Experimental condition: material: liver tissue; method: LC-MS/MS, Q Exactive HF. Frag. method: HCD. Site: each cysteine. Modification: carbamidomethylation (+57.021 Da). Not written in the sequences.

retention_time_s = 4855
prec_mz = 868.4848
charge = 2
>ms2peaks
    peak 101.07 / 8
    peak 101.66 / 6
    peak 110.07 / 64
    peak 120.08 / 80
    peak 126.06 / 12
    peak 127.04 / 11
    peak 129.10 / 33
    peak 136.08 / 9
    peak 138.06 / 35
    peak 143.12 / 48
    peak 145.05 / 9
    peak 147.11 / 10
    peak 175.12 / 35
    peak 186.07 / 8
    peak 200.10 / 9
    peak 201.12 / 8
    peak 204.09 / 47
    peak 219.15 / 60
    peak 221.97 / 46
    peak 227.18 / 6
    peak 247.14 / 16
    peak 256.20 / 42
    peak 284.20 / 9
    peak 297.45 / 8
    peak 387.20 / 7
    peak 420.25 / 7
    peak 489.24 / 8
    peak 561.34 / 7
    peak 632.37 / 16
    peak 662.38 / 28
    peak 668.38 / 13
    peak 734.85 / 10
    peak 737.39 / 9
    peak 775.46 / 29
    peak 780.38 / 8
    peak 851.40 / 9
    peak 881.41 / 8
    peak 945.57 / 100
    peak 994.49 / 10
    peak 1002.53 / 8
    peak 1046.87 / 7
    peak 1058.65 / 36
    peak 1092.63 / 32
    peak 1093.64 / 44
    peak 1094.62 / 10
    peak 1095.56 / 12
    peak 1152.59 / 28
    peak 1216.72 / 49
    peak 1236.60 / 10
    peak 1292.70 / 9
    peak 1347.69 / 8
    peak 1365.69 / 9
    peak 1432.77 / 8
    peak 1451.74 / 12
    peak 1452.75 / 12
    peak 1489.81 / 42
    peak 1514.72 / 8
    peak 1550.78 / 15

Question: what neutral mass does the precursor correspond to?
Using (m/z − 1.00728) × 2, the mass is 1734.955 Da.

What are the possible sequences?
{"FVGSEGTLGLITATTLR": "99%"}

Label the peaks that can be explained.
imm F (120.08), y1 (175.12), a2 (219.15), b2 (247.14), internal-LGL (284.20), y5 (561.34), y6 (662.38), y7 (775.46), y9 (945.57), y10 (1058.65), y12 (1216.72), b14 (1347.69), y14 (1432.77), y15 (1489.81)

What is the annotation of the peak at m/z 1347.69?
m/z 1347.69 is identified as b14, representing the first 14 residues (FVGSEGTLGLITAT), charge 1+.

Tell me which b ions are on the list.
b2 and b14.

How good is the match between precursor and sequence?
Taking 868.4831 as the calculated m/z, the error equals +2.0 ppm.

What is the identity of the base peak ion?
Ion: y9. m/z: 945.57. Corresponds to the last 9 residues (GLITATTLR), charge 1+.